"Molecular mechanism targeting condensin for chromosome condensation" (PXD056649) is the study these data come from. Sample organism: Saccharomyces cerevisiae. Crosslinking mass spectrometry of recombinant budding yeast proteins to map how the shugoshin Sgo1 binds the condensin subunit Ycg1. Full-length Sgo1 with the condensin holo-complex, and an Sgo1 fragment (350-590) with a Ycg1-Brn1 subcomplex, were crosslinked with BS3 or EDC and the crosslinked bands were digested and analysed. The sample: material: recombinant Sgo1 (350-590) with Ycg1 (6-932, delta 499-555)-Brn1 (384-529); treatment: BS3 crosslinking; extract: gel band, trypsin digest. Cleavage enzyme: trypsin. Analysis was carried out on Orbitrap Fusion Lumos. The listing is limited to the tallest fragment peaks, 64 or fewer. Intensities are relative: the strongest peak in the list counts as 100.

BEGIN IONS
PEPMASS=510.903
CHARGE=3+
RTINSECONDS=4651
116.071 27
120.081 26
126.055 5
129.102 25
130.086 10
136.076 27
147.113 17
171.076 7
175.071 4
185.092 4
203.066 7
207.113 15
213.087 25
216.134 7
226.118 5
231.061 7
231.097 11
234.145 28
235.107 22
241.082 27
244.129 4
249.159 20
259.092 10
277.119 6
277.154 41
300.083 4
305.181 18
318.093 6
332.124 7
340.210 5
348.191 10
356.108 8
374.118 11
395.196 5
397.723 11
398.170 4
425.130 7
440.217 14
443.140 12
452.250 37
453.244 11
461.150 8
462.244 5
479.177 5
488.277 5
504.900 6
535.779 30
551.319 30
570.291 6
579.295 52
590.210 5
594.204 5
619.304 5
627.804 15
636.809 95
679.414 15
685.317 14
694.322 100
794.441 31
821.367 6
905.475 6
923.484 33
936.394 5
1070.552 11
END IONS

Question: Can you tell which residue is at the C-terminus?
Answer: Lysine [K].

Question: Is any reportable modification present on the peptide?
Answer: Yes, it bears acetylation on the N-terminus.

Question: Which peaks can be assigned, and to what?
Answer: 147.11: y1, 234.15: y2, 305.18: y3, 452.25: y4, 551.32: y5, 679.41: y6, 340.21: y6^2, 794.44: y7, 397.72: y7^2, 923.48: y8, 462.24: y8^2, 1070.55: y9, 535.78: y9^2, 579.30: y10^2, 636.81: y11^2, 694.32: y12^2, 259.09: b2, 374.12: b3, 461.15: b4, 129.10: y1-H2O, 130.09: y1-NH3, 216.13: y2-H2O, 905.48: y8-H2O, 453.24: y8-H2O^2, 570.29: y10-H2O^2, 627.80: y11-H2O^2, 685.32: y12-H2O^2, 241.08: b2-H2O, 356.11: b3-H2O, 443.14: b4-H2O, 590.21: b5-H2O, 116.07: a1, 231.10: a2, 504.90: parent-H2O^3, 175.07: internal-DS-CO, 203.07: internal-DS, 207.11: internal-SF-CO, 231.06: internal-DD, 235.11: internal-SF, 244.13: internal-DK, 277.12: internal-FE, 300.08: internal-DDS-H2O, 318.09: internal-DDS, 479.18: internal-DSFE, 120.08: immonium F

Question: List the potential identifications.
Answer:
- (+42.01)-TDDSFEDKVFASK (highly likely, 85%)

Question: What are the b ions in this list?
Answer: b2, b3 and b4.